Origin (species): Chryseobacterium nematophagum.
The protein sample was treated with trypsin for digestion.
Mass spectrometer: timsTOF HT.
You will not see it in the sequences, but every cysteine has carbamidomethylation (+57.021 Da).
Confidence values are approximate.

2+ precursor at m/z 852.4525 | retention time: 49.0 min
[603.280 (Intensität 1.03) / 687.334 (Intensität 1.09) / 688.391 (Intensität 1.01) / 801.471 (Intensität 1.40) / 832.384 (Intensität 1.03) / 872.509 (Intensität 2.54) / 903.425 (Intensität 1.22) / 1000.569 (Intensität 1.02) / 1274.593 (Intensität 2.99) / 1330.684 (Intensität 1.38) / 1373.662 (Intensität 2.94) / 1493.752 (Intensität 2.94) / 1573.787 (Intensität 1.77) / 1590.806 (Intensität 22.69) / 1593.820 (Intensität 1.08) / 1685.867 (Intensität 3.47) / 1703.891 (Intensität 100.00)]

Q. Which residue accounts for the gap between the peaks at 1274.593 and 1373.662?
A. With a residue mass of 99.068, valine (V) matches the gap of 99.069.

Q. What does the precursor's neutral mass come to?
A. Using (m/z − 1.00728) × 2, the mass is 1702.890 Da.

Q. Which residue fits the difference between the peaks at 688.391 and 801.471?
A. The observed gap, 113.080, agrees with the residue mass of leucine or isoleucine (L/I), 113.084.

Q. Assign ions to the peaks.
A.
m/z 688.391: y6+
m/z 801.471: y7+ +L
m/z 872.509: y8+ +A
m/z 1000.569: y9+ +Q
m/z 1330.684: y12+ +NDT
m/z 1493.752: y13+ +Y
m/z 1590.806: y14+ +P
m/z 603.280: b5+
m/z 832.384: b7+ +TQ
m/z 903.425: b8+ +A
m/z 1274.593: b11+ +LEE
m/z 1373.662: b12+ +V
m/z 1573.787: y14-NH3+
m/z 1703.891: precursor+

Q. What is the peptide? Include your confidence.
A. IPYNDTQALEEVLAK
Estimated probability: 99%

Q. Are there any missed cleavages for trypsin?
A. There are none.